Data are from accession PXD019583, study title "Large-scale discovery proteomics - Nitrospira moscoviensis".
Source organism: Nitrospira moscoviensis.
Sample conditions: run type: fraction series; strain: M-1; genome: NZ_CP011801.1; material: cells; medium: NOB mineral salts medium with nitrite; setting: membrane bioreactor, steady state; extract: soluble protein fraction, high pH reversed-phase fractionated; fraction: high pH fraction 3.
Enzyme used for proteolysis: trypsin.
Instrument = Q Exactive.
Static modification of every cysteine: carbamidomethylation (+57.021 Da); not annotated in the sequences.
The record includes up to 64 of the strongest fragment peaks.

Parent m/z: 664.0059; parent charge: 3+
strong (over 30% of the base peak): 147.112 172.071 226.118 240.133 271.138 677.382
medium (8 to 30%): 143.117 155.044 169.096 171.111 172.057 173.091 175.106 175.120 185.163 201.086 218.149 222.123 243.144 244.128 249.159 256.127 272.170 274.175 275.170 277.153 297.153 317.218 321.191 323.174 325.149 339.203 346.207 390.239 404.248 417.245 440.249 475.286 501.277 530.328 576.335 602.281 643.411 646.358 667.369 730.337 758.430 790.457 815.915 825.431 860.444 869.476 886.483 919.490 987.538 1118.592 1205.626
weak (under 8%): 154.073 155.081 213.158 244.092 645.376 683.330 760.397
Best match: GNVAEADKSAQEITTASGLK (confidence 99%)
Mods: none | Monoisotopic mass: 1989.0015 Da | Error: -2.8 ppm | Explained intensity: 39% | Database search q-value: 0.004 | Source protein: Peptidyl-prolyl cis-trans isomerase (fbp, A0A0K2G7T4) | Taxon: Nitrospira moscoviensis | Measured neutral mass: 1988.996 Da | Peptide ends: one end was not made by the enzyme
Interpreted peaks: b2 = 172.07, y1 = 147.11, y7 = 677.38, b3 = 271.14, b2-NH3 = 155.04, y17++ = 860.44, y13++ = 667.37, y4 = 404.25, y6 = 576.34, a3 = 243.14, y12 = 1205.63, y16-H2O++ = 815.92, y8 = 790.46, y5 = 475.29, y3 = 317.22, b4-NH3 = 325.15, y11 = 1118.59, y15++ = 760.40